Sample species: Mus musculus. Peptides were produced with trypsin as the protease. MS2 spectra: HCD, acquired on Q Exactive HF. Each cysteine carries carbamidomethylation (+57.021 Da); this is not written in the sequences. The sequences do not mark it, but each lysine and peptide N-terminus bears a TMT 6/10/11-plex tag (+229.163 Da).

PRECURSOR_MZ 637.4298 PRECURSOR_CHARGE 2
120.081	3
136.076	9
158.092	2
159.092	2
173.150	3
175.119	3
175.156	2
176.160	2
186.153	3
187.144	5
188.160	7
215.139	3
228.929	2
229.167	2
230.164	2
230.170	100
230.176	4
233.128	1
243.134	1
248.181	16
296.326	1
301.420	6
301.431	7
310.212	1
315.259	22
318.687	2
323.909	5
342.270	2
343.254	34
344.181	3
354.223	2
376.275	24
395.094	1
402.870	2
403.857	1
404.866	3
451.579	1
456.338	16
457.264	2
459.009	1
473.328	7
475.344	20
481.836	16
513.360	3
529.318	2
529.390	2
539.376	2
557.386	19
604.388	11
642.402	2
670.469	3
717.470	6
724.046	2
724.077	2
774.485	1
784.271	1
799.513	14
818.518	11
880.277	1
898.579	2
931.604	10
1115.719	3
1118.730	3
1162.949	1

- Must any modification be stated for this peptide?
  The answer is no.

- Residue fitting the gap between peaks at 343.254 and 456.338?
  The step is 113.084; leucine or isoleucine (L/I) has residue mass 113.084 and matches it.

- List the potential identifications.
  ILTIEVK
Confidence: 85%
Competing matches: LLTLEVK [15%]
The I/L forms fit the peaks equally well.

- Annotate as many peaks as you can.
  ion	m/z
int. LT-CO	187.144
int. LT	215.139
tag ion	230.170
int. IE	243.134
a1	315.259
b1	343.254
int. TIE	344.181
y1	376.275
b2	456.338
int. LTIE	457.264
y2	475.344
a3	529.390
b3-H2O	539.376
b3	557.386
y3	604.388
b4	670.469
y4	717.470
b5	799.513
y5	818.518
b6	898.579
y6	931.604

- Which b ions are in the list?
  b1, b2, b3, b4, b5 and b6.

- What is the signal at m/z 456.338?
  m/z 456.338 is due to b2, that is, the first 2 residues (IL), charge 1+.

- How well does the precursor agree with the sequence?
  We calculate m/z 637.4284, so the error is +2.2 ppm.

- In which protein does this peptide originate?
  DnaJ homolog subfamily B member 1 (Dnajb1, Q9QYJ3), residues 203 to 209; it is shared, with other genes numbering 1.